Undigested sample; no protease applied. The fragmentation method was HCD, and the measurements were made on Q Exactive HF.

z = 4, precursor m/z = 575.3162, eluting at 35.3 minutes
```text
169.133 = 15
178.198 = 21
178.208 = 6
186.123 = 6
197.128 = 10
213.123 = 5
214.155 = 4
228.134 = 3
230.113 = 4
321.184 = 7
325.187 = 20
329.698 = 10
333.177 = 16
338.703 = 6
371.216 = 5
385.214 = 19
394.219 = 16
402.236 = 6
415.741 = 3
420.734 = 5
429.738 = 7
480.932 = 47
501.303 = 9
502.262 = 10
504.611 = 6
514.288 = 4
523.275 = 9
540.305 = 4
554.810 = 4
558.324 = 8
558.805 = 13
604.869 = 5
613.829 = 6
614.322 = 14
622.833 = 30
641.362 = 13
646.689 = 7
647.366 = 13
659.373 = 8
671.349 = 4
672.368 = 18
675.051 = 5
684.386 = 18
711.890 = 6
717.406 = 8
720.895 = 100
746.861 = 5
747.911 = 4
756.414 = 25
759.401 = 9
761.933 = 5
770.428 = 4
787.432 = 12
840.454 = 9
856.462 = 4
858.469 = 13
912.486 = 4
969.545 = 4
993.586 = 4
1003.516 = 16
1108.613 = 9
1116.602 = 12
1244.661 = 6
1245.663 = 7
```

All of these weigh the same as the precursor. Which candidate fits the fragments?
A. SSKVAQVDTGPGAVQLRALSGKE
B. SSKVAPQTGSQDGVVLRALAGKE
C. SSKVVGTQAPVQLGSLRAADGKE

SSKVVGTQAPVQLGSLRAADGKE, candidate C.

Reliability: 0.99
Ions assigned:
| m/z | ion |
|---|---|
| 169.133 | internal PV-CO |
| 186.123 | internal GK |
| 197.128 | internal PV |
| 228.134 | internal VQ |
| 230.113 | internal TQ |
| 321.184 | b7-H2O 2+ |
| 325.187 | internal PVQ |
| 333.177 | y3 |
| 394.219 | b8 2+ |
| 402.236 | b4 |
| 420.734 | b9-H2O 2+ |
| 429.738 | b9 2+ |
| 480.932 | y14 3+ |
| 501.303 | b5 |
| 502.262 | y10 2+ |
| 504.611 | y15 3+ |
| 558.324 | b6 |
| 558.805 | y11 2+ |
| 613.829 | y12-H2O 2+ |
| 614.322 | y12-NH3 2+ |
| 622.833 | y12 2+ |
| 641.362 | b7-H2O |
| 659.373 | b7 |
| 672.368 | y13 2+ |
| 711.890 | b15-NH3 2+ |
| 720.895 | y14 2+ |
| 756.414 | y15 2+ |
| 787.432 | b8 |
| 840.454 | b9-H2O |
| 858.469 | b9 |
| 1003.516 | y10 |
| 1116.602 | y11 |
| 1244.661 | y12 |
| 1245.663 | y12 M+1 |